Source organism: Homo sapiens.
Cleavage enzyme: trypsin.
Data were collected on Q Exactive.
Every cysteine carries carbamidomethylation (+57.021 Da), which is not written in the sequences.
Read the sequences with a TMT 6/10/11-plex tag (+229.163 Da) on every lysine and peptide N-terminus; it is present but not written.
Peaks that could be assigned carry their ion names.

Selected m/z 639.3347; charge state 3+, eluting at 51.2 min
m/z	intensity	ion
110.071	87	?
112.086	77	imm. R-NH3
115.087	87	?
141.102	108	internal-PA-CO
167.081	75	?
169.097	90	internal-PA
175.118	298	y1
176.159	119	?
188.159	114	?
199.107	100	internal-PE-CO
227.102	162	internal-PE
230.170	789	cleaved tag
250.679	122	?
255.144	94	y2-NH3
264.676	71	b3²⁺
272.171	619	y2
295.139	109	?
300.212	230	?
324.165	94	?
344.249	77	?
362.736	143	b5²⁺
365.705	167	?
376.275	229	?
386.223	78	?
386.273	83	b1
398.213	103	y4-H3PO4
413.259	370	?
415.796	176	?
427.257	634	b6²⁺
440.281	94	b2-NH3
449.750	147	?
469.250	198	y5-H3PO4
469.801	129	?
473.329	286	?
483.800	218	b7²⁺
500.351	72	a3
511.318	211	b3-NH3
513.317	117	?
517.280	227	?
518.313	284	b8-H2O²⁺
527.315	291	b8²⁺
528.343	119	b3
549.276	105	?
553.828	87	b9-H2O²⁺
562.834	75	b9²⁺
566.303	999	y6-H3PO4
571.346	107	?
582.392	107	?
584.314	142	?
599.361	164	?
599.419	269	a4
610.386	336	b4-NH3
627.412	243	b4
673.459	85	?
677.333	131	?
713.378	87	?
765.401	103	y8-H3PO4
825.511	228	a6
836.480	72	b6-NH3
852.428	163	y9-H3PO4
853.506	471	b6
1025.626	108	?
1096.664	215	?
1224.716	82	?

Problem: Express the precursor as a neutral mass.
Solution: It is 1914.982 Da, since (m/z − 1.00728) × 3 gives that value.

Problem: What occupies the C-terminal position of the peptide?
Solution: Arginine, R.

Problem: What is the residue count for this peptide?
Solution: 16 amino acid residues.

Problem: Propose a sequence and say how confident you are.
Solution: RAAVPELSAQPAGS(ph)PR
Estimated confidence: very strong

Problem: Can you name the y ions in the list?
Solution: y1 and y2.

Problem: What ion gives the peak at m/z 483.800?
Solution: The peak at m/z 483.800 belongs to b7²⁺, i.e. the first 7 residues (RAAVPEL), charge 2+.

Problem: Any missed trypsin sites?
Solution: Yes: after R1 (1 in all).

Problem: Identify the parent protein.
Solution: Wilms tumor protein 1-interacting protein (WTIP, A6NIX2), residues 75 to 90.